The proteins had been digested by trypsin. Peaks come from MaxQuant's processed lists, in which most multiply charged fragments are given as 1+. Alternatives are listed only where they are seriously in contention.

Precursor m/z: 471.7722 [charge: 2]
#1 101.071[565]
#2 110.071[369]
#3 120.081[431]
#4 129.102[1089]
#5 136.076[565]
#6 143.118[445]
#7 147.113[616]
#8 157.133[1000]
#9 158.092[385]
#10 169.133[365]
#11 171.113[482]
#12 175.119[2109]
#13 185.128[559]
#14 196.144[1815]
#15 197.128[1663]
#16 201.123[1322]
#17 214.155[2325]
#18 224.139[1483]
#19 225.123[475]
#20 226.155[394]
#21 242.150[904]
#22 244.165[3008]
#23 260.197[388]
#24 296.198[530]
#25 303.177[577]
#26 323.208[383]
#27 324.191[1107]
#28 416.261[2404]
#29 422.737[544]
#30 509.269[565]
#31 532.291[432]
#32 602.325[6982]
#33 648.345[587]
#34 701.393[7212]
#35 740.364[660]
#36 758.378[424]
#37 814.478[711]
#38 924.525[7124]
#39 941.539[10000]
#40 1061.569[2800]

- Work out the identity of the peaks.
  [(101.071, "a1"), (143.118, "internal-VA-CO"), (158.092, "y1-NH3"), (171.113, "internal-VA"), (175.119, "y1"), (214.155, "a2"), (224.139, "b2-H2O"), (225.123, "b2-NH3"), (242.150, "b2"), (303.177, "y2"), (323.208, "b3-H2O"), (324.191, "b3-NH3"), (416.261, "y3"), (509.269, "b5-H2O"), (602.325, "y5"), (701.393, "y6"), (814.478, "y7")]

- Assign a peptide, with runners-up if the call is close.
  QLVADIQR
Probability: 99%
Not ruled out: n/a

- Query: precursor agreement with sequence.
  From the calculated m/z, 471.7720, an error of +0.4 ppm follows.

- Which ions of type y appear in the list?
  y1, y2, y3, y5, y6 and y7.

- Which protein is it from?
  E3 ubiquitin-protein ligase HOS1 (LOC104217582, A0A1U7VW42, Nicotiana sylvestris), residues 143 to 150 (other genes whose proteins hold it: 5).

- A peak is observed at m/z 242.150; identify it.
  The identity of the m/z 242.150 peak is b2: the first 2 residues (QL), charge 1+.